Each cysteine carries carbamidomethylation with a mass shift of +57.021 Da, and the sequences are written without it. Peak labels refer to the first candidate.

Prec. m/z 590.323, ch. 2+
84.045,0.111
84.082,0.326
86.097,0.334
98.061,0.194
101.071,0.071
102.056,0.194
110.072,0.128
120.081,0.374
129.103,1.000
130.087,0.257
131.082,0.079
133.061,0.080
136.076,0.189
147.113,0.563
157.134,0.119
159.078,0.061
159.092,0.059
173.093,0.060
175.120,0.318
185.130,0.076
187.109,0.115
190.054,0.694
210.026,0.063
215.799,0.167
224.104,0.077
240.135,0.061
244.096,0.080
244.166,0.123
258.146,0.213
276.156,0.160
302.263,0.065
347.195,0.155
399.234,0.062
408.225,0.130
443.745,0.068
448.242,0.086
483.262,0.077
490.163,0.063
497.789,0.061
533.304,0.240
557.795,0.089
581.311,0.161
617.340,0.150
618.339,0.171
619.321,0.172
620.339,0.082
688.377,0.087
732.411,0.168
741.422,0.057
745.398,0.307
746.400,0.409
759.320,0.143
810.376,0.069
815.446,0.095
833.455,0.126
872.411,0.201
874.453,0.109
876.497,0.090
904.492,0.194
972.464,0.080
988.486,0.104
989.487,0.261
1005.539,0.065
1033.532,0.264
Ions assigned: {"y1 +K": 147.113, "y2 +E": 276.156, "y3 +A": 347.195, "y4 +T": 448.242, "b3 +RIE": 399.234, "b5 +GY": 619.321, "b6 +I": 732.411, "b7 +T": 833.455, "b8 +A": 904.492, "b9 +E": 1033.532, "y1-H2O": 129.103, "y1-NH3": 130.087, "y2-H2O": 258.146, "b7-H2O": 815.446, "b7-H2O++": 408.225, "b8-H2O++": 443.745, "a8": 876.497, "a9": 1005.539, "immonium E-H2O": 84.045, "immonium K-NH3": 84.082, "immonium L/I": 86.097, "immonium E": 102.056, "immonium Y": 136.076}
Proposed sequence: RIEGYITAEK
Est. probability: 99%
Modified residues: none
Molecular formula: C52H86N14O17
Matched intensity: 46%
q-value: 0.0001
Organism: Ectocarpus siliculosus
Residues whose order the peaks leave open: R1-E3, G4-Y5

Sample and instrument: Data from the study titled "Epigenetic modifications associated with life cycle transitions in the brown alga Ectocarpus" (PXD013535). Taxon: Ectocarpus siliculosus. Recorded for this sample: strain: Ec32; material: histones from isolated nuclei; extract: acid-extracted histones, SDS-PAGE gel band, protease digest. Cleavage enzyme: trypsin. Which instrument and fragmentation? Q Exactive HF-X and HCD.